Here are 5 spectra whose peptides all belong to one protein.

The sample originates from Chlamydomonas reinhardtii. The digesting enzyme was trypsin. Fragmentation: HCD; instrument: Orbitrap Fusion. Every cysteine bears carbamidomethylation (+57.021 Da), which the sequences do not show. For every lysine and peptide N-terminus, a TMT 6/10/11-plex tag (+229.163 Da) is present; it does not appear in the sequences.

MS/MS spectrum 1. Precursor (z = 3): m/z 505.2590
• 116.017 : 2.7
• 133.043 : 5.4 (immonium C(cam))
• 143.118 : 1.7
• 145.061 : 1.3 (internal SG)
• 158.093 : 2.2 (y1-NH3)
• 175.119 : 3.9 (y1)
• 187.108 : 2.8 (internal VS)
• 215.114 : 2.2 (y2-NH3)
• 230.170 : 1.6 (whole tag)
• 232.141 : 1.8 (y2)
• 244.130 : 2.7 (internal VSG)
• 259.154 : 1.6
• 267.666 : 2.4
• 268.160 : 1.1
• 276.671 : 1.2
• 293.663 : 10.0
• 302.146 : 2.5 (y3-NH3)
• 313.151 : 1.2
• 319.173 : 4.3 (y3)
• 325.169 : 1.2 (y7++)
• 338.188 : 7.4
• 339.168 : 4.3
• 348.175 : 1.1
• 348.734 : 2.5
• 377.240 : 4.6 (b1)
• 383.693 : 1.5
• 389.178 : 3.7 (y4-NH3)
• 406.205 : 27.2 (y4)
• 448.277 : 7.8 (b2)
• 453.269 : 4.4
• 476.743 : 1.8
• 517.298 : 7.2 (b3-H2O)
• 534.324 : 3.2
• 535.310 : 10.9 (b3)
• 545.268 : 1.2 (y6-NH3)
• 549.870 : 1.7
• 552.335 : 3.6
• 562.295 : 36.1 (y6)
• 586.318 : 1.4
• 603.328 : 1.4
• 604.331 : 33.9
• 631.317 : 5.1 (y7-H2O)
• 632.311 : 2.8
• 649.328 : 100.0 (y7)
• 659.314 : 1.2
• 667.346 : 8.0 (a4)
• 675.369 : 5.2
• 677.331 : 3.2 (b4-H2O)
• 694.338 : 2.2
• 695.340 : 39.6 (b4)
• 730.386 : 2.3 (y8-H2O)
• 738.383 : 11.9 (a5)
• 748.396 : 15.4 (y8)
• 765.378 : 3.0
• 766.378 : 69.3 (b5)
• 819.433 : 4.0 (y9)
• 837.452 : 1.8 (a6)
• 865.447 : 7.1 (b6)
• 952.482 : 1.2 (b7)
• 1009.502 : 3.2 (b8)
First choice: FASCAVSGVSSGR
Confidence in the match: 0.99

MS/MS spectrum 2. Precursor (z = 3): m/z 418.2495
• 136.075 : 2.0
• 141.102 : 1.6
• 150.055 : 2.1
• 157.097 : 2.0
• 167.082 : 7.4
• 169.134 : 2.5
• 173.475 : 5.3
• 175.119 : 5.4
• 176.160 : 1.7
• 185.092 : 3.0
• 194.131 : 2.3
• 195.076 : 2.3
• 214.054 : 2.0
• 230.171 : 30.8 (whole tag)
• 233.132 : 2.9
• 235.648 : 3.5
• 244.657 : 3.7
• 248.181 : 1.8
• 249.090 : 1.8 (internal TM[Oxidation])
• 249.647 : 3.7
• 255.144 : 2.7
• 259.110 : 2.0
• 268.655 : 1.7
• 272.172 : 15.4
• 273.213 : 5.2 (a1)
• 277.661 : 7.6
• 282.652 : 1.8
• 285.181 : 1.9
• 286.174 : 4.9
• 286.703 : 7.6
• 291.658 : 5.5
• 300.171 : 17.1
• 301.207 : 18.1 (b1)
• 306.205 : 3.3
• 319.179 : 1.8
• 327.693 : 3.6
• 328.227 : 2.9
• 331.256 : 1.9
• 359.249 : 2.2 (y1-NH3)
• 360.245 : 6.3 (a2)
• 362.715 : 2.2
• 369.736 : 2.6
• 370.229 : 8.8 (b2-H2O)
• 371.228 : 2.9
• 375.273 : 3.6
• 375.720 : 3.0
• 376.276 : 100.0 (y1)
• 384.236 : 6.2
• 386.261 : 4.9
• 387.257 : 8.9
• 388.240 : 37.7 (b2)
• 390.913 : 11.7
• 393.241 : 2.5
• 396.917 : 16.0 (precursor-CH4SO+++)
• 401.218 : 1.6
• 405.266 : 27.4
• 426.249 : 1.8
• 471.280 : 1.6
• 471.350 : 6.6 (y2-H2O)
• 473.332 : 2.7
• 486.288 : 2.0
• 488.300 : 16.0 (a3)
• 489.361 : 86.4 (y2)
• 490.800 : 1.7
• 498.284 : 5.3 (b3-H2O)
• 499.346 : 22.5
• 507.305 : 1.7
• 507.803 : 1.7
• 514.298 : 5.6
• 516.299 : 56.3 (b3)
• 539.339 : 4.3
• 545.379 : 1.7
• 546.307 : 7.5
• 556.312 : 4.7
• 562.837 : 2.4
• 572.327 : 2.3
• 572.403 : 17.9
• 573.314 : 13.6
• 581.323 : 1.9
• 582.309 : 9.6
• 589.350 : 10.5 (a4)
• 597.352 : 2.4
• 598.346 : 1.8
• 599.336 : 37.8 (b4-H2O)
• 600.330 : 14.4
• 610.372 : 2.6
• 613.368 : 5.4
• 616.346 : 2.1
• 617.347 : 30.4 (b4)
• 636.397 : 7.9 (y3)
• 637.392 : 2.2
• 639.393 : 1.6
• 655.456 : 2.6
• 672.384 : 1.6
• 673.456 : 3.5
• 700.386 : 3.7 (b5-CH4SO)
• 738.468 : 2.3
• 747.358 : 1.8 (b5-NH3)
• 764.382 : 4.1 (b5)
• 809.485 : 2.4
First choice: ASQTM[Oxidation]LK
Confidence in the match: 0.99

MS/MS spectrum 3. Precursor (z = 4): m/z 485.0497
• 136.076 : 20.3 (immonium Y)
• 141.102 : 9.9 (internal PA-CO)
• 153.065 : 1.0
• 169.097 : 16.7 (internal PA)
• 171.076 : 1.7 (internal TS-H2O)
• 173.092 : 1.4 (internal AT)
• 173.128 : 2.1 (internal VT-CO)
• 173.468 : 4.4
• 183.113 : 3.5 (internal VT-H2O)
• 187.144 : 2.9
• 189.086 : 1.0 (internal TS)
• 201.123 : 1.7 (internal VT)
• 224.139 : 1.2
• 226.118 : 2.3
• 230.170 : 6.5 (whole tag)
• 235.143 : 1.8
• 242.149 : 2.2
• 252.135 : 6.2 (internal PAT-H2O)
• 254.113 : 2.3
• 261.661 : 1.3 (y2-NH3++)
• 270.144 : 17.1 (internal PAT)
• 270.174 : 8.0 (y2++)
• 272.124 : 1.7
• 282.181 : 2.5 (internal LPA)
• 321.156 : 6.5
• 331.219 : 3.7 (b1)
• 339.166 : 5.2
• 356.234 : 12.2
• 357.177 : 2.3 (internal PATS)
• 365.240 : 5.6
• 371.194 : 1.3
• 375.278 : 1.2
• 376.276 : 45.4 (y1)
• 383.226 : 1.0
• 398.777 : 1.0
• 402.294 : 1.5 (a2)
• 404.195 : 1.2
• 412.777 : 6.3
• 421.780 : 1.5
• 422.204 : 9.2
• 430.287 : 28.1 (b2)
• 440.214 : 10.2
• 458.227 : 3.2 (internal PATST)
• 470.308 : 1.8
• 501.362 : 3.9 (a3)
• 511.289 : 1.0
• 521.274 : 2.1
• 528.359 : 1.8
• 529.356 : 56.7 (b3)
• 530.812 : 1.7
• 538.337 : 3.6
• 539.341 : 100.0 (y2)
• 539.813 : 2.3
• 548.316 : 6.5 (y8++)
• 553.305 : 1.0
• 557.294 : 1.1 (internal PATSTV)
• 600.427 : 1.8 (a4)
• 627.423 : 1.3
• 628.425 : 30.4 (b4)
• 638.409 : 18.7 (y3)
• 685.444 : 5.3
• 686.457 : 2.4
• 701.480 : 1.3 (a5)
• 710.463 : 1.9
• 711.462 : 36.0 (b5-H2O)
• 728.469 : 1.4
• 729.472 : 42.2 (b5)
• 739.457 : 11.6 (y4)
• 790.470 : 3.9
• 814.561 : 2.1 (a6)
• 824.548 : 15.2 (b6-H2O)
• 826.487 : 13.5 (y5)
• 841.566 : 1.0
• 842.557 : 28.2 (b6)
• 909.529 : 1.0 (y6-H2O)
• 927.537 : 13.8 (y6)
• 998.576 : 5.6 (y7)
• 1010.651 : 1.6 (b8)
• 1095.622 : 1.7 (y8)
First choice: TVVVTLPATSTVYK
Confidence in the match: 0.99

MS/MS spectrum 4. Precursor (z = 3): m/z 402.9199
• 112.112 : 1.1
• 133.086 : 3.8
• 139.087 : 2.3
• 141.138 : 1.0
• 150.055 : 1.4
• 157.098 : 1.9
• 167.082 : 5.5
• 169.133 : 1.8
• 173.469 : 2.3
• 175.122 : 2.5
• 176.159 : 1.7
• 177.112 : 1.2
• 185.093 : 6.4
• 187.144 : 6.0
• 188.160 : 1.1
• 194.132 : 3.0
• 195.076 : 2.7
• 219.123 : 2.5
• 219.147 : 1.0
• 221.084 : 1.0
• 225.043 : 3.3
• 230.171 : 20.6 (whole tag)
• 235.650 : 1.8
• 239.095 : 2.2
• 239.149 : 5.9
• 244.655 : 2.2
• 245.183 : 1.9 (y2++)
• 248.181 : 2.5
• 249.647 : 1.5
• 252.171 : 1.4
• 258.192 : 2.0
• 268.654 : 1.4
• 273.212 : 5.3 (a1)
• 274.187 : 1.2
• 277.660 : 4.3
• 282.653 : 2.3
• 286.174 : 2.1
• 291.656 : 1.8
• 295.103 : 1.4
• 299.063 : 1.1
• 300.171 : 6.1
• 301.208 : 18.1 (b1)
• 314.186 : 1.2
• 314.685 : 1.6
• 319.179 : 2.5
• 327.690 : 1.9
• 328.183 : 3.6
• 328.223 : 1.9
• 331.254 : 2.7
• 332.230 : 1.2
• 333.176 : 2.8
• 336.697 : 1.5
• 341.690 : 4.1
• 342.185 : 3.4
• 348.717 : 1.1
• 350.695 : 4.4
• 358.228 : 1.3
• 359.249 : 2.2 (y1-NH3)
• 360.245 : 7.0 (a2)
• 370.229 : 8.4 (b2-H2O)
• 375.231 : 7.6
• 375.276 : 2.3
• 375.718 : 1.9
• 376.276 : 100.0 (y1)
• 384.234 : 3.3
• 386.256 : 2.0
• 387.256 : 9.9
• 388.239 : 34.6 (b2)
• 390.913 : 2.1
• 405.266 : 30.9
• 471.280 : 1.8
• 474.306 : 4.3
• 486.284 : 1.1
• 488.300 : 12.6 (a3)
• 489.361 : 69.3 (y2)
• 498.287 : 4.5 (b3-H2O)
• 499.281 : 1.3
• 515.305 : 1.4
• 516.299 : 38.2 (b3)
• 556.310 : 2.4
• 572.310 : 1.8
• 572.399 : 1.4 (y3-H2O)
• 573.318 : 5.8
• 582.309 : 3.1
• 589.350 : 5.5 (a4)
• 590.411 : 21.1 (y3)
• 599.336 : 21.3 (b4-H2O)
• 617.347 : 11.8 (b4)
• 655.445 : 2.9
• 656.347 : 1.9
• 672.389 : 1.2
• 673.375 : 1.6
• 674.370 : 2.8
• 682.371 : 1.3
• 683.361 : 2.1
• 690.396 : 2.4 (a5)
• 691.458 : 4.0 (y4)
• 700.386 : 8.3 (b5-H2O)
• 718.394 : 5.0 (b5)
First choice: ASQTTLK
Confidence in the match: 0.99

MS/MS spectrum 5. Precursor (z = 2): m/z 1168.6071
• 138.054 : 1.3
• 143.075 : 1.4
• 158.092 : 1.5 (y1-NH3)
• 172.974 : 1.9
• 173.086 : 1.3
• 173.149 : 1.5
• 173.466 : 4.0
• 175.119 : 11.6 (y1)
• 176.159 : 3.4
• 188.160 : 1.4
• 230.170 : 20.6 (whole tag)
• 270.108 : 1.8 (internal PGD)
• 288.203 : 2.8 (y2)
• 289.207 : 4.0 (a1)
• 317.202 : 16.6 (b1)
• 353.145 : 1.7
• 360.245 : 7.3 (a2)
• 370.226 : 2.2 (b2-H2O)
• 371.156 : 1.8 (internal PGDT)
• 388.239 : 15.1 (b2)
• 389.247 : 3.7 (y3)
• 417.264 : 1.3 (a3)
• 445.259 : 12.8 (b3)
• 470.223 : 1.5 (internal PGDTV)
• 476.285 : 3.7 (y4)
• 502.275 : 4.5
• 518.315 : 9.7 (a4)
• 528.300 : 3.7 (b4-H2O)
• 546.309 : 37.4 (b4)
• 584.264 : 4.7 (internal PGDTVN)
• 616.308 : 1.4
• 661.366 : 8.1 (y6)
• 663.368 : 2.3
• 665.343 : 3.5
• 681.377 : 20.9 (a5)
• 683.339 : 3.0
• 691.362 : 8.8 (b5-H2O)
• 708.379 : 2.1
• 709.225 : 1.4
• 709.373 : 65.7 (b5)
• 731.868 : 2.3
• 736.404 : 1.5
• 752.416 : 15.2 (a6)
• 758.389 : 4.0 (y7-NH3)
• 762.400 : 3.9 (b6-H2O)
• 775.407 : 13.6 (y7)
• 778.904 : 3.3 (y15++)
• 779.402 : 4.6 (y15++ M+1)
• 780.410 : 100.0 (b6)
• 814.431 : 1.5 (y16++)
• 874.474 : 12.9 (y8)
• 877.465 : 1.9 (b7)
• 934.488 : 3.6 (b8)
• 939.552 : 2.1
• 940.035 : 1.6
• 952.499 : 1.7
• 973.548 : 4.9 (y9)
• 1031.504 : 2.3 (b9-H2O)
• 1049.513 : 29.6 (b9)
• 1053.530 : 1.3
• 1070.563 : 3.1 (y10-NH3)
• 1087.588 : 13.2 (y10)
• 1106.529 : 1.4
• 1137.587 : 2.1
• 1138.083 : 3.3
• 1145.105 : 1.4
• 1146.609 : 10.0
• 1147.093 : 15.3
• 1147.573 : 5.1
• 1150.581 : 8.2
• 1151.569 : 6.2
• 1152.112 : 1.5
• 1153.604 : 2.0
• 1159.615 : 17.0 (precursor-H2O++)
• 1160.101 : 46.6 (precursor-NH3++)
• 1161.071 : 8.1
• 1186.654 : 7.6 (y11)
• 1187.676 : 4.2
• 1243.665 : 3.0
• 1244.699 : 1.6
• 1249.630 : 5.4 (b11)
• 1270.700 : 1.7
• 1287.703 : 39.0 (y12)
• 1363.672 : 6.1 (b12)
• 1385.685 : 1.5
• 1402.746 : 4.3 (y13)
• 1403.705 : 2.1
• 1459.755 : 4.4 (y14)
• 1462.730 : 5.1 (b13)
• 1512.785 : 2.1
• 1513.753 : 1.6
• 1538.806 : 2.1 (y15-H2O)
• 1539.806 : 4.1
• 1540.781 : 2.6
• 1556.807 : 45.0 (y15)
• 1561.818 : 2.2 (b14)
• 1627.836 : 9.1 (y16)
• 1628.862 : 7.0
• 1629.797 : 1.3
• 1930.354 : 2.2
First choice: SAGTYAPGDTVNVVNGQSTLR
Confidence in the match: 0.99

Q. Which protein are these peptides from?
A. Uncharacterized protein (CHLRE_18g750047v5, A0A2K3CNK7).